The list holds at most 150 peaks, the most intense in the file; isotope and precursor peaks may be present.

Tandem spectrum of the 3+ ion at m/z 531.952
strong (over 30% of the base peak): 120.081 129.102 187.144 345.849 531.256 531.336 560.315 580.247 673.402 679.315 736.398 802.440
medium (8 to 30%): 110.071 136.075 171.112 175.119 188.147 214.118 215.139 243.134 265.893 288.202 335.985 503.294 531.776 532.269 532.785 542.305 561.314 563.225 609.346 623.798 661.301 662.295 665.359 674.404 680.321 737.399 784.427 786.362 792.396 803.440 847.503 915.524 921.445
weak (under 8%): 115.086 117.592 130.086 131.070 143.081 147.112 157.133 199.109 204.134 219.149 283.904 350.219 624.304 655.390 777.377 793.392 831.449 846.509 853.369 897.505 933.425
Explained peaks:
175.119	y1
503.294	y4
560.315	y5
673.402	y6
802.440	y7
915.524	y8
580.247	b5
679.315	b6
792.396	b7
921.445	b8
542.305	y5-H2O
655.390	y6-H2O
784.427	y7-H2O
563.225	b5-NH3
661.301	b6-H2O
662.295	b6-NH3
171.112	internal-AV
215.139	internal-LE-CO
243.134	internal-LE
110.071	imm H
561.314	y5 isotope
674.404	y6 isotope
680.321	b6 isotope
793.392	b7 isotope
803.440	y7 isotope
Proposed peptide: QHENAVLELGTVQR
Probability: 99%
Modifications: none
Elemental formula: C67H112N22O23
Bond coverage: 7 of 13
Protein match: Structural maintenance of chromosomes protein 3 (SMC3, P47037)
Stretches of unproven order: Q1-A5, T11-Q13

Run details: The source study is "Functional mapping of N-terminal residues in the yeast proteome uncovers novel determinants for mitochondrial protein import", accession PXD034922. Taxonomy: Saccharomyces cerevisiae. Experimental condition: strain: BY4741; material: cells; genotype: NAT3-protein A tagged; treatment: bait Nat3p (NatB); extract: IgG affinity purification of translating ribosomes (sel-TRAP). The protease used was trypsin. Fragmentation by HCD; spectra measured on Q Exactive.